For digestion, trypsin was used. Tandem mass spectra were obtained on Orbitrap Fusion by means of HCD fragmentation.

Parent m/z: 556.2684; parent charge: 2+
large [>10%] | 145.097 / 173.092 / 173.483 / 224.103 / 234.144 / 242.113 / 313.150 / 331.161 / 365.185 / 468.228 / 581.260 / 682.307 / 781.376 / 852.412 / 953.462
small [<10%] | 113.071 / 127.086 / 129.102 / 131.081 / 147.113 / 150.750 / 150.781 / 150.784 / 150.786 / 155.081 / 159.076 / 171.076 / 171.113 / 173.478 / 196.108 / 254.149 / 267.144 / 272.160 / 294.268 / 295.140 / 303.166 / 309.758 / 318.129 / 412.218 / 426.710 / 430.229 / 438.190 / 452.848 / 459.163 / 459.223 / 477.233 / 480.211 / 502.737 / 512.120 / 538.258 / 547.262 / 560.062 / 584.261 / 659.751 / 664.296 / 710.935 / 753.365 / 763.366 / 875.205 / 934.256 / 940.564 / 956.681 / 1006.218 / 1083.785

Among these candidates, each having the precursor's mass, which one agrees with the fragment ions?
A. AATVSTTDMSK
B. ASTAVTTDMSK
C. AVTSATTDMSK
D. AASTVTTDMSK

Selected: B, ASTAVTTDMSK.

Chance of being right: 99%
Fragment matches: y_1-H2O 129.102; a_2 131.081; int(TA-CO) 145.097; y_1 147.113; int(TA-H2O) 155.081; b_2 159.076; int(AV) 171.113; int(TA) 173.092; y_2 234.144; b_3-H2O 242.113; int(TAV-H2O) 254.149; int(TAV) 272.160; a_4 303.166; b_4-H2O 313.150; int(TTD) 318.129; b_4 331.161; y_3 365.185; b_5-H2O 412.218; y_8(2+) 426.710; b_5 430.229; y_9-H2O(2+) 468.228; y_9(2+) 477.233; y_4 480.211; precursor-H2O(2+) 547.262; y_5 581.260; y_6-H2O 664.296; y_6 682.307; y_7-H2O 763.366; y_7 781.376; y_8 852.412; y_9 953.462